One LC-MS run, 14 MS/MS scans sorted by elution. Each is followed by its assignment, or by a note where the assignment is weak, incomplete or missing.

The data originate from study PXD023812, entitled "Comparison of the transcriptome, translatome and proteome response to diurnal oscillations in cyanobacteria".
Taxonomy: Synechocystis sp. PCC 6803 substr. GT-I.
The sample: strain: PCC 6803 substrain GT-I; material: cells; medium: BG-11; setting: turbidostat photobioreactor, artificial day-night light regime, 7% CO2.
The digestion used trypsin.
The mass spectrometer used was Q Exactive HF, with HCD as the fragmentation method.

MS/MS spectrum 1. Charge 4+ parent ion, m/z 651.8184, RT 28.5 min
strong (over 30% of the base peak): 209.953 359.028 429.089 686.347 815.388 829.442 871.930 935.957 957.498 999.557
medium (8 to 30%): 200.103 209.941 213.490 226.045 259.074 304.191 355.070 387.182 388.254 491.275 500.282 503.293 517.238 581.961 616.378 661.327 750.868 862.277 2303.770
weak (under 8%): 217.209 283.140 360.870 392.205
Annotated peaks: y3 +QLK = 388.25, y12 2+ = 686.35, y13 2+ +E = 750.87, y14 2+ +E = 815.39, y15 2+ +L = 871.93, y17 2+ +GA = 935.96, b2 +QA = 200.10, b5-H2O = 517.24
Proposed sequence: QAYTAAQGALEEAN(deam)RGEDKPN(deam)QLK
Chance of being right: 80%
Also possible: none close

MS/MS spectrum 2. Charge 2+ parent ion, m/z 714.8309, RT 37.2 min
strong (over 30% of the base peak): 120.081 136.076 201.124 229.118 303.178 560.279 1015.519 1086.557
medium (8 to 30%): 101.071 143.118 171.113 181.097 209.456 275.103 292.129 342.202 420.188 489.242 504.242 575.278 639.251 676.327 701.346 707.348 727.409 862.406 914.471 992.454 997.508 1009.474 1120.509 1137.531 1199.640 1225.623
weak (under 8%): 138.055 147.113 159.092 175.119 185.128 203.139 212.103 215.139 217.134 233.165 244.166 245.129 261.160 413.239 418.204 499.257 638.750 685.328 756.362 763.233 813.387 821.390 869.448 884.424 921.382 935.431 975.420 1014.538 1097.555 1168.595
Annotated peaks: y1 +K = 147.11, y5 = 504.24, y6 +A = 575.28, y7 +T = 676.33, y8 +W = 862.41, y9 +F = 1009.47, y10 +Q = 1137.53, b2 +YQ = 292.13, b3 +Q = 420.19, y9-NH3 = 992.45, y10-NH3 = 1120.51, b2-NH3 = 275.10, imm Q = 101.07, imm F = 120.08, imm Y = 136.08, imm W = 159.09
Proposed sequence: YQQFWTAGNAS(fo)K
Chance of being right: 85%
Also possible: none close
Calculated mass: 1427.6470 Da; Bonds covered: 7 of 11; Protein's organism: Synechocystis sp.

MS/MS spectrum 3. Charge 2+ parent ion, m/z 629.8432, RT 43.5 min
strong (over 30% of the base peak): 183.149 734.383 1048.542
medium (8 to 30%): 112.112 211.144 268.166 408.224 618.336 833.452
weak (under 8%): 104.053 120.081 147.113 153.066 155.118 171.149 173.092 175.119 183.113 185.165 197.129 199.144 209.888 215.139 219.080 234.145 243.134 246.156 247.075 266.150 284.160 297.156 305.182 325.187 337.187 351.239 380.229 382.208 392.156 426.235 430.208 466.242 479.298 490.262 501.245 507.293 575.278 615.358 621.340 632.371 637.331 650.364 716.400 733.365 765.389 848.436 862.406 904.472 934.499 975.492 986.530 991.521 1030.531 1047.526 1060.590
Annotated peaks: y1 +K = 147.11, y2 +S = 234.15, y3 +A = 305.18, y5 +GQ = 490.26, y6 +F = 637.33, y7 +P = 734.38, y8 +V = 833.45, y9 +T = 934.50, y10 +G = 991.52, y11 +G = 1048.54, b2 +(+26)-AL = 211.14, b3 +G = 268.17, b4 +G = 325.19, b5 +T = 426.24, y11-H2O = 1030.53, b5-H2O = 408.22, b6-H2O = 507.29, a2 = 183.15, int. VP = 197.13, int. PFGQ = 430.21, int. PFGQA = 501.25, imm F = 120.08
Proposed sequence: (+26)-ALGGTVPFGQASK
Chance of being right: 80%
Also possible: none close

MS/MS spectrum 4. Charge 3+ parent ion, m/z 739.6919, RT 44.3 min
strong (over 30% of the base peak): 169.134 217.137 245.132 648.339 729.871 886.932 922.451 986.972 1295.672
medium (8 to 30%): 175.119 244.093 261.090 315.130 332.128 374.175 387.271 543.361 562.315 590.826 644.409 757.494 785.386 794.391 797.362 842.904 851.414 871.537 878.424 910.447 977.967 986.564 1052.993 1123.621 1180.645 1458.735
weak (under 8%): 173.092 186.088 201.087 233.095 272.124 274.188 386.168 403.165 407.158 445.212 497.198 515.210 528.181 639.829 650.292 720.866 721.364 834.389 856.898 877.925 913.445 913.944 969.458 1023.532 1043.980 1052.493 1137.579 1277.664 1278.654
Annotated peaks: y1 +R = 175.12, y2 +V = 274.19, y3 +L = 387.27, y5 +GV = 543.36, y6 +T = 644.41, y7 +L = 757.49, y8 +N = 871.54, y9 +D = 986.56, y10 +H = 1123.62, y10 2+ = 562.32, y11 +G = 1180.65, y11 2+ = 590.83, y12 +N(deam) = 1295.67, y12 2+ = 648.34, y13 +Y = 1458.74, y13 2+ = 729.87, y14 2+ +E = 794.39, y15 2+ +N = 851.41, y16 2+ +A = 886.93, y17 2+ +A = 922.45, y18 2+ +E = 986.97, y19 2+ +M = 1052.49, b2 +LM = 245.13, b3 +E = 374.18, b4 +A = 445.21, y12-H2O = 1277.66, y12-NH3 = 1278.65, y12-NH3 2+ = 639.83, y13-H2O 2+ = 720.87, y13-NH3 2+ = 721.36, y14-H2O 2+ = 785.39, y15-NH3 2+ = 842.90, y16-H2O 2+ = 877.93, y16-NH3 2+ = 878.42, y17-H2O 2+ = 913.45, y17-NH3 2+ = 913.94, y18-H2O 2+ = 977.97, y19-NH3 2+ = 1043.98, a2 = 217.14, int. EA-CO = 173.09, int. AN = 186.09, int. EA = 201.09, int. ME-CO = 233.10, int. NE = 244.09, int. ME = 261.09, int. EAA = 272.12, int. ANE = 315.13, int. MEA = 332.13, int. EAAN = 386.17, int. MEAA = 403.17, int. NEY = 407.16, y19 2+ iso1 = 1052.99
Proposed sequence: LMEAANEYN(deam)GHDNLTGVLVR
Chance of being right: 99%
Also possible: none close
Calculated mass: 2216.0532 Da; Bonds covered: 18 of 19; Protein's organism: Synechocystis sp.

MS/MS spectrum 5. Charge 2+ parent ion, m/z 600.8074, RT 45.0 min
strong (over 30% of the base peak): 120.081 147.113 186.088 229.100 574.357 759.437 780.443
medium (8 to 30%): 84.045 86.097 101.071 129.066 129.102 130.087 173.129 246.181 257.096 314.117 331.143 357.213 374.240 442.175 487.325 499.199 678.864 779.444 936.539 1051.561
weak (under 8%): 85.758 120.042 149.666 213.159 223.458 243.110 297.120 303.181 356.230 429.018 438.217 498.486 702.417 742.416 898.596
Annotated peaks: y1 +K = 147.11, y2 +V = 246.18, y3 +Q = 374.24, y4 +I = 487.33, y5 +S = 574.36, y6 +Q = 702.42, y7 +G = 759.44, b2 +C(pyrocam)L = 257.10, b3 +G = 314.12, b4 +Q = 442.18, b5 +G = 499.20, y1-H2O = 129.10, y1-NH3 = 130.09, y3-H2O = 356.23, y3-NH3 = 357.21, y7-NH3 = 742.42, a2 = 229.10, int. GQ = 186.09, int. GQG = 243.11, imm Q-NH3 = 84.05, imm L/I = 86.10, imm Q = 101.07
Proposed sequence: C(pyrocam)LGQGQSIQVK
Chance of being right: 75%
Also possible: none close

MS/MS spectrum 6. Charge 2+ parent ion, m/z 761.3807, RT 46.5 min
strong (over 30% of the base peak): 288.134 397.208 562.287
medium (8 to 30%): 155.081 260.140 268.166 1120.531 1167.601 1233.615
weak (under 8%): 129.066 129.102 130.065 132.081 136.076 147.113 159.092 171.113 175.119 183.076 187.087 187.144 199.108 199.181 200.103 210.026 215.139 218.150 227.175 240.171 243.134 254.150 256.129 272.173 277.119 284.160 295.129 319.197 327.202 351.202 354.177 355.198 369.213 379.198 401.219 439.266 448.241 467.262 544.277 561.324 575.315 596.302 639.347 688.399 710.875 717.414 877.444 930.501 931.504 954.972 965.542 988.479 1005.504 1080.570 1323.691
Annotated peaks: y1 +K = 147.11, y2 +A = 218.15, y3 +T = 319.20, y4 +E = 448.24, y5 +L = 561.32, y7 +GV = 717.41, y8 +C(cam) = 877.44, y9 +Q = 1005.50, y10 +D = 1120.53, y11 +L = 1233.62, b2 +TW = 288.13, b3 +L = 401.22, y1-H2O = 129.10, y9-NH3 = 988.48, a2 = 260.14, imm W = 159.09
Proposed sequence: TWLDQC(cam)GVLETAK at M+1
Chance of being right: 90%
Also possible: none close
Calculated mass: 1519.7341 Da; Bonds covered: 10 of 12; Protein's organism: Synechocystis sp.

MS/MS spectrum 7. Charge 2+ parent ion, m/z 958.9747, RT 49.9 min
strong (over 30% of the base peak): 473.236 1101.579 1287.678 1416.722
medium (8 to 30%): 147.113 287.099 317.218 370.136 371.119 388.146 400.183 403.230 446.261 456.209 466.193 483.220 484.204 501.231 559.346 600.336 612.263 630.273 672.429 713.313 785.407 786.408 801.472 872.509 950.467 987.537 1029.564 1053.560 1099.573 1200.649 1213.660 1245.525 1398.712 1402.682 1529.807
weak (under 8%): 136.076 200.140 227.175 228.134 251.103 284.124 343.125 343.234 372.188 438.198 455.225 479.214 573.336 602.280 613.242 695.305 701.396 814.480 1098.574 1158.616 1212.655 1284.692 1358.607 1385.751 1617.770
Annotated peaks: y1 +K = 147.11, y3 +GI = 317.22, y4 +E = 446.26, y5 +I = 559.35, y6 +I = 672.43, y7 +E = 801.47, y8 +A = 872.51, y9 +D = 987.54, y10 +N = 1101.58, y11 +V = 1200.65, y12 +S = 1287.68, y13 +E = 1416.72, y14 +I = 1529.81, b4 = 388.15, b5 +I = 501.23, b6 +E = 630.27, b12 = 1245.53, b13 +I = 1358.61, y13-H2O = 1398.71, b4-H2O = 370.14, b4-NH3 = 371.12, b5-H2O = 483.22, b5-NH3 = 484.20, b6-H2O = 612.26, b6-NH3 = 613.24, a5 = 473.24, a6 = 602.28, prec-NH3 2+ = 950.47, int. NI-CO = 200.14, int. II = 227.18, int. NI = 228.13, int. N(deam)GN = 287.10, int. N(deam)GNI = 400.18
Proposed sequence: TN(deam)GNIESVNDAEIIEGIK
Chance of being right: 98%
Also possible: none close
Calculated mass: 1915.9375 Da; Bonds covered: 13 of 17; Protein's organism: Synechocystis sp.

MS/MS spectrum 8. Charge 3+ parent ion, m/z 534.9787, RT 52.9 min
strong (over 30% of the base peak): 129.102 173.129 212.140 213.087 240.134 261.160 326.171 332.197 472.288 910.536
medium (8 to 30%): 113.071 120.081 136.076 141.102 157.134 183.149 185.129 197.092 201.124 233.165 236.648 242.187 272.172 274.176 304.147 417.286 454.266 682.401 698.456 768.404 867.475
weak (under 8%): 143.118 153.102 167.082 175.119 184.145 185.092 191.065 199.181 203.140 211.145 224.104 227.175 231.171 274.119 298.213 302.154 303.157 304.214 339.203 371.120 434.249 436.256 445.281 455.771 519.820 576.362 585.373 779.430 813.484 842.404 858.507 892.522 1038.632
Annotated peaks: y1 +R = 175.12, y4 +PLS = 472.29, y4 2+ = 236.65, y5 +L = 585.37, y6 +L = 698.46, y7 +D = 813.48, y8 +P = 910.54, y8 2+ = 455.77, y9 +K = 1038.63, y9 2+ = 519.82, y10 2+ +L = 576.36, y12 2+ +PD = 682.40, b2 +(+26)-VN = 240.13, y8-H2O = 892.52, a2 = 212.14, int. PDL = 326.17, int. PDLK = 454.27
Proposed sequence: (+26)-VNPDLKPDLLPLSR
Chance of being right: 80%
Also possible: none close

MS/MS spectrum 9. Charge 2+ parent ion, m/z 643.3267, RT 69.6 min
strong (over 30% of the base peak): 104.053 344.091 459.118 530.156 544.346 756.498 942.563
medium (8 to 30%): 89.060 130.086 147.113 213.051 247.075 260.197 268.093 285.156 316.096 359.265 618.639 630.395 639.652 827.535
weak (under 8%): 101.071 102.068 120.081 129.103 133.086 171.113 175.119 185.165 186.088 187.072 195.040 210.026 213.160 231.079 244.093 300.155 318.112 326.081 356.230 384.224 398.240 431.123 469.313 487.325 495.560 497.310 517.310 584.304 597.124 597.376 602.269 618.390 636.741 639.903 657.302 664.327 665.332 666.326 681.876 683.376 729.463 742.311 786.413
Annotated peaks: y1 +K = 147.11, y2 +L = 260.20, y3 +V = 359.27, y4 +Q = 487.33, y5 +G = 544.35, y7 +LV = 756.50, y8 +A = 827.54, y9 +D = 942.56, b2 +DN(-nh3) = 213.05, b3 +M = 344.09, b4 +D = 459.12, b5 +A = 530.16, b7 +LV = 742.31, y1-H2O = 129.10, y1-NH3 = 130.09, y4-H2O = 469.31, b2-H2O = 195.04, b3-H2O = 326.08, a3 = 316.10, a4 = 431.12, int. LV-CO = 185.17, int. GQ = 186.09, int. DA = 187.07, int. LV = 213.16, int. MD = 247.08, int. VGQ = 285.16, int. DAL = 300.16, int. MDA = 318.11, int. VGQV = 384.22, int. LVGQ = 398.24, imm Q = 101.07, imm M = 104.05
Proposed sequence: DN(-nh3)MDALVGQVLK
Chance of being right: 75%
Also possible: none close

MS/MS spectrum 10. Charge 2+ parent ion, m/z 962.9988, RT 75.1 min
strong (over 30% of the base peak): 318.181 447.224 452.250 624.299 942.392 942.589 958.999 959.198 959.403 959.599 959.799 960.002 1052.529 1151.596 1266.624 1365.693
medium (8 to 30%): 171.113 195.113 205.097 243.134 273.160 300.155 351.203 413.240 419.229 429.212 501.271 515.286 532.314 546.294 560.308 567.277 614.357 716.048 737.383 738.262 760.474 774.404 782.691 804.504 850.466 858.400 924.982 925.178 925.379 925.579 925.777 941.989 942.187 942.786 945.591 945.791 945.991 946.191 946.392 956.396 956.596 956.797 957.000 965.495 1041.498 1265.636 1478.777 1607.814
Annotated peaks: y3 +GFK = 351.20, y4 +T = 452.25, y5 +N(deam) = 567.28, y6 +G = 624.30, y7 +L = 737.38, y8 +L = 850.47, y9 +D = 965.50, y10 +S = 1052.53, y11 +V = 1151.60, y12 +D = 1266.62, y13 +V = 1365.69, y14 +L = 1478.78, y15 +E = 1607.81, b2 +FG = 205.10, b3 +L = 318.18, b4 +E = 447.22, b5 +L = 560.31, b7 +VD = 774.40, b4-H2O = 429.21, a4 = 419.23, a5 = 532.31, int. GL = 171.11, int. LE = 243.13, int. GLE = 300.16, int. GLEL = 413.24
Proposed sequence: FGLELVDVSDLLGN(deam)TGFK
Chance of being right: 99%
Also possible: none close
Calculated mass: 1923.9830 Da; Bonds covered: 14 of 17; Protein's organism: Synechocystis sp.

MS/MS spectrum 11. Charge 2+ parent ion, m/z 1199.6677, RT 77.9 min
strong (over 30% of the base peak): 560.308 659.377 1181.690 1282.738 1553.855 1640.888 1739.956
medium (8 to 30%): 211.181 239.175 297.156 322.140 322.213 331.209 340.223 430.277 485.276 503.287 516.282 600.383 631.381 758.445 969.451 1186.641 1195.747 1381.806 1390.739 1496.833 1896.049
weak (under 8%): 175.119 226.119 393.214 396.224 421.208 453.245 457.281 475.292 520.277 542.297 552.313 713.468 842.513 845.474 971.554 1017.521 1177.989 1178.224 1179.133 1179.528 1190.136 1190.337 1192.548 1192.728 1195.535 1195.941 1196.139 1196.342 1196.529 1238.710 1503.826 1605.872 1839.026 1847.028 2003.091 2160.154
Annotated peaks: y1 +R = 175.12, y3 +GV = 331.21, y4 +V = 430.28, y6 +GL = 600.38, y7 +I = 713.47, y8 +E = 842.51, y9 +E = 971.55, y11 +PI = 1181.69, y12 +T = 1282.74, y13 +V = 1381.81, y14 +D = 1496.83, y15 +G = 1553.86, y16 +S = 1640.89, y17 +V = 1739.96, y18 +V = 1839.03, y19 +G = 1896.05, y21 +TY = 2160.15, b2 +(+26)-LV = 239.18, b3 +T = 340.22, b4 +Y = 503.29, b5 +G = 560.31, b6 +V = 659.38, b7 +V = 758.45, b8 +S = 845.47, b10 +GD = 1017.52, b3-H2O = 322.21, b4-H2O = 485.28, b5-H2O = 542.30, a2 = 211.18, a4 = 475.29, a6 = 631.38, int. TYG = 322.14, int. VTYG = 421.21
Proposed sequence: (+26)-LVTYGVVSGDVTPIEEIGLVGVR
Chance of being right: 90%
Also possible: none close
Calculated mass: 2397.3155 Da; Bonds covered: 18 of 22; Protein's organism: Synechocystis sp.

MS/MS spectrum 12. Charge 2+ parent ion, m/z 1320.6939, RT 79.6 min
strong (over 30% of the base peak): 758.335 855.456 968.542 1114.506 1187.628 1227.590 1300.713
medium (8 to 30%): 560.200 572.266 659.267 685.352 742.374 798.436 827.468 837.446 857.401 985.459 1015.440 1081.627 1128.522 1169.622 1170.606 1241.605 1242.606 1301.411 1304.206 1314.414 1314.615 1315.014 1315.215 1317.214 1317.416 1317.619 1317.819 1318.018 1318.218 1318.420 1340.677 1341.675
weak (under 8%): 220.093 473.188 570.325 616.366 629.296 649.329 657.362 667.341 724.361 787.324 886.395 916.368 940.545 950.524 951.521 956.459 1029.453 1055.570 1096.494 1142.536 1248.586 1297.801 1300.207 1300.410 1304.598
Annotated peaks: y2 +SN = 220.09, y6 = 616.37, y12 = 1187.63, y13 +L = 1300.71, b5 = 629.30, b6 +E = 758.34, b7 +V = 857.40, b8 +Q = 985.46, b9 +E = 1114.51, b10 +L = 1227.59, b11 +I = 1340.68, y12-H2O = 1169.62, y12-NH3 = 1170.61, b9-H2O = 1096.49, int. DEEV = 473.19, int. WDEE = 560.20, int. PSTTGQ = 572.27, b11 iso1 = 1341.68
Proposed sequence: VVWDEEVQELILPSTTGQLGILSN
Chance of being right: 90%
Also possible: none close
Calculated mass: 2639.3694 Da; Bonds covered: 10 of 23; Protein's organism: Synechocystis sp.

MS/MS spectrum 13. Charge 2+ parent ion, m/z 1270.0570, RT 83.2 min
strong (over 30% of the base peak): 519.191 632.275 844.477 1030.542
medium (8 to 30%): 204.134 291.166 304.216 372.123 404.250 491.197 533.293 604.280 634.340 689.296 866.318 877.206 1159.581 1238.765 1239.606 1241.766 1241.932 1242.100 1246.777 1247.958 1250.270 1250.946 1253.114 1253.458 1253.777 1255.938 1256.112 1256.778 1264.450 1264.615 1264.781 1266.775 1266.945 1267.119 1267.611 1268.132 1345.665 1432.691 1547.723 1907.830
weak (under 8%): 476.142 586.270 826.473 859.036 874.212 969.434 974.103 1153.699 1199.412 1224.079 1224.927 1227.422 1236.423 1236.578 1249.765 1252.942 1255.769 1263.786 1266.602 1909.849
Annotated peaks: y2 +GK = 204.13, y3 +S = 291.17, y4 +L = 404.25, y5 +E = 533.29, y6 +T = 634.34, y8 +PL = 844.48, y10 +GE = 1030.54, y11 +E = 1159.58, y12 +W = 1345.67, y13 +S = 1432.69, y14 +D = 1547.72, y18 = 1907.83, b3 +C(pyrocam)LD = 372.12, b4 +F = 519.19, b5 +I = 632.28, b6 +G = 689.30, y8-H2O = 826.47, a4 = 491.20, a5 = 604.28
Proposed sequence: C(pyrocam)LDFIGGDMDSWEGEPLTELSGK
Chance of being right: 70%
Also possible: none close

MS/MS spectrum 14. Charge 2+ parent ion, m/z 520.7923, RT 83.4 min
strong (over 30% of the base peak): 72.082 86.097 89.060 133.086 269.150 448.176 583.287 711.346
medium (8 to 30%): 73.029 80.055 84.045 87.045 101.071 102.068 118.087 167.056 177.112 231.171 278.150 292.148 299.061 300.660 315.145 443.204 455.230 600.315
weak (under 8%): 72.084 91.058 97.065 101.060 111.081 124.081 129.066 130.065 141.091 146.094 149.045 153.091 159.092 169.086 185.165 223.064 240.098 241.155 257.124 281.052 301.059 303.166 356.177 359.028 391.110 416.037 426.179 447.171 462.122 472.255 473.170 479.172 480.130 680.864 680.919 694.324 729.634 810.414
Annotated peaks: y1 +V = 118.09, y2 +L = 231.17, b2 +(+26)-LE = 269.15, b3 +W = 455.23, b4 +Q = 583.29, b5 +Q = 711.35, b6 +V = 810.41, b5-NH3 = 694.32, a2 = 241.16, int. QQ = 257.12, int. WQ = 315.15, int. WQQ = 443.20, imm V = 72.08, imm E-H2O = 84.05, imm L/I = 86.10, imm Q = 101.07, imm W = 159.09
Proposed sequence: (+26)-LEWQQVLV
Chance of being right: 90%
Also possible: none close
Calculated mass: 1039.5702 Da; Bonds covered: 6 of 7; Protein's organism: Synechocystis sp.